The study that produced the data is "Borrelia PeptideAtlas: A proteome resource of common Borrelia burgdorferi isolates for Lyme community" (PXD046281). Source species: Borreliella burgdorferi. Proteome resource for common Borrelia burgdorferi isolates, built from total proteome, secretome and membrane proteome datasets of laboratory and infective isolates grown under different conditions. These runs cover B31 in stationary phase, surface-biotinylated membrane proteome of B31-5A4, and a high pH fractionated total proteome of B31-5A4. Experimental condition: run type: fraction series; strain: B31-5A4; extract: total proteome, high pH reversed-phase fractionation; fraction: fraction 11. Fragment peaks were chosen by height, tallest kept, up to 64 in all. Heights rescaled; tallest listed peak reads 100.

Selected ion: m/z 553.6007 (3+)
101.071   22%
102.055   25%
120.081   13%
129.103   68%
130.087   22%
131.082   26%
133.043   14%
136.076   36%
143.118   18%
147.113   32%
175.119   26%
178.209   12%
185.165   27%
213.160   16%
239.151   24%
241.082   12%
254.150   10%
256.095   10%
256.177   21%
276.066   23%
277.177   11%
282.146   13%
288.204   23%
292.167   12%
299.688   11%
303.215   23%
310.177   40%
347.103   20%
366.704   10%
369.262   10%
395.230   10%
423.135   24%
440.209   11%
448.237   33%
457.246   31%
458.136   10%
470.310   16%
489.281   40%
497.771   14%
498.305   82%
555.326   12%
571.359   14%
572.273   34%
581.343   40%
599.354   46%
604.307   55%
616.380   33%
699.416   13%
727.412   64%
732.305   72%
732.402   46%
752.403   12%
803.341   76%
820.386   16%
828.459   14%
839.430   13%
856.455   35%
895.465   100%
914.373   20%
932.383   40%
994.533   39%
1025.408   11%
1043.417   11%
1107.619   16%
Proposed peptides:
1) VRLETQEAC[Carbamidomethyl]DFYK (firm)
Modified residues: carbamidomethylation on C9 | Chemical formula: C72H111N19O24S | Calculated monoisotopic mass: 1657.7770 Da | Matched intensity: 59% | Bonds covered: 11 of 12
Fragment assignments: [(101.071, "imm(Q)"), (102.055, "imm(E)"), (120.081, "b2-NH3++"), (129.103, "y1-H2O"), (130.087, "y1-NH3"), (133.043, "imm(C(cam))"), (136.076, "imm(Y)"), (147.113, "y1"), (239.151, "b2-NH3"), (256.177, "b2"), (276.066, "internal C[Carbamidomethyl]D"), (292.167, "y2-H2O"), (310.177, "y2"), (347.103, "internal AC[Carbamidomethyl]D"), (369.262, "b3"), (423.135, "internal C[Carbamidomethyl]DF"), (457.246, "y3"), (470.310, "a4"), (498.305, "b4"), (571.359, "a5"), (572.273, "y4"), (581.343, "b5-H2O"), (599.354, "b5"), (699.416, "a6"), (727.412, "b6"), (732.305, "y5"), (803.341, "y6"), (828.459, "a7"), (839.430, "b7-NH3"), (856.455, "b7"), (914.373, "y7-H2O"), (932.383, "y7"), (1043.417, "y8-NH3")]